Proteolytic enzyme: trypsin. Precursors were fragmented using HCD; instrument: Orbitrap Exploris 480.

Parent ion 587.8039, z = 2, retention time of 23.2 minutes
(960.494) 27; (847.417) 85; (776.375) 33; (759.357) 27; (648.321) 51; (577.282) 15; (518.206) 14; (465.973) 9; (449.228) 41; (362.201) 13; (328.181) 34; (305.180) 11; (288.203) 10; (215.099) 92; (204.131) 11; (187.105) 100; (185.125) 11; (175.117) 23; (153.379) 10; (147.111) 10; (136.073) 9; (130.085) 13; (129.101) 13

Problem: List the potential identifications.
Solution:
1. DVIAQAQSGTGK [secure]

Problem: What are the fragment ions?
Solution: {"y1": 147.111, "y2": 204.131, "y3": 305.180, "y4": 362.201, "y5": 449.228, "y6": 577.282, "y7": 648.321, "y8": 776.375, "y9": 847.417, "y10": 960.494, "b2": 215.099, "b3": 328.181, "y1-18": 129.101, "y1-17": 130.085, "y8-17": 759.357, "a2": 187.105, "internal IA": 185.125}

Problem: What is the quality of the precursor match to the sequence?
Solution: Calculated m/z 587.8068 implies an error of -4.9 ppm.

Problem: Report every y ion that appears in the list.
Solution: y1, y2, y3, y4, y5, y6, y7, y8, y9 and y10.